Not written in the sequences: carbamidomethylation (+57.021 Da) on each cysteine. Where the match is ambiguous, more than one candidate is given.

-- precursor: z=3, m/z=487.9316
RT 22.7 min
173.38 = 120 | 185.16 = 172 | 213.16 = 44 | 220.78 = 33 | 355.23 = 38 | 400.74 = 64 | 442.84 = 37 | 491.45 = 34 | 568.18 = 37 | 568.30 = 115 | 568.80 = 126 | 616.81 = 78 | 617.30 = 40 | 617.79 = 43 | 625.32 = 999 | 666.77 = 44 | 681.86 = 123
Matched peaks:
a2 185.16
b2 213.16
y7 2+ 400.74
y10 2+ 568.30
y10 2+ isotope 568.80
y11-NH3 2+ 616.81
y11 2+ 625.32
y12 2+ 681.86
First choice: VINGYDSIRPATR (90%)
Elemental formula: C63H104N20O20; Error: -0.4 ppm; Protein: Catabolite control protein A (ccpA1, A0A0D8FRZ4); Precursor neutral mass: 1460.773 Da; Order not fixed by the main ion series: G4-D6, S7-R13

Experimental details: Organism(s): Ferrimicrobium acidiphilum DSM 19497. Recorded for this sample: strain: DSM 19497; material: cells. Digestion protease: trypsin. How were the spectra acquired? On Orbitrap Fusion, using HCD.